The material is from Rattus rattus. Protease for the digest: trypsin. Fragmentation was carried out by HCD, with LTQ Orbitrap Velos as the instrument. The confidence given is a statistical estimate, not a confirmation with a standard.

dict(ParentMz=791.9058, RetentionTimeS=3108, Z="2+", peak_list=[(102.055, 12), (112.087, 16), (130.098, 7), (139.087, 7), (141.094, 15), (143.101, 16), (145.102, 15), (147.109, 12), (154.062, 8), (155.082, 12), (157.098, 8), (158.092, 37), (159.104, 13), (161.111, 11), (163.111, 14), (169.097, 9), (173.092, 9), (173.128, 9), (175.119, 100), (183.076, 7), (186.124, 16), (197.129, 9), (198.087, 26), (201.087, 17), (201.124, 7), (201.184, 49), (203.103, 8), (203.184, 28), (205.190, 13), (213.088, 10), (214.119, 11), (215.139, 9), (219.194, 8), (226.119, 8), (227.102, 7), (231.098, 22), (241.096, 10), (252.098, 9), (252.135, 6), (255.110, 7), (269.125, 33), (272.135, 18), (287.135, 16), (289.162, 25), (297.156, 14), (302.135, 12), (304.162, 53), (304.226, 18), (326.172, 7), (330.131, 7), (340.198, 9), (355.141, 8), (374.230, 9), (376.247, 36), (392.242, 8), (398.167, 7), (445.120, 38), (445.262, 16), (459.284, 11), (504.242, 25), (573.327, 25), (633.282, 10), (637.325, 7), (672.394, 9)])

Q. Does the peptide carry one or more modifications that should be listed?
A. Yes, this peptide carries an iTRAQ 8-plex tag on the N-terminus and oxidation on M2.

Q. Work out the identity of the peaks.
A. 175.119 y1, 304.162 y2, 158.092 y1-NH3, 376.247 b1, 504.242 y4, 573.327 b3-CH4SO, 287.135 y2-NH3, 112.087 R-NH3 immonium, 102.055 E immonium, 302.135 internal TEA, 459.284 b2-CH4SO, 633.282 y5, 672.394 b4-CH4SO, 637.325 b3, 330.131 internal EAE

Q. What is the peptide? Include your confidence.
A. (itraq8)-AM(ox)NVLTEAEER [very high]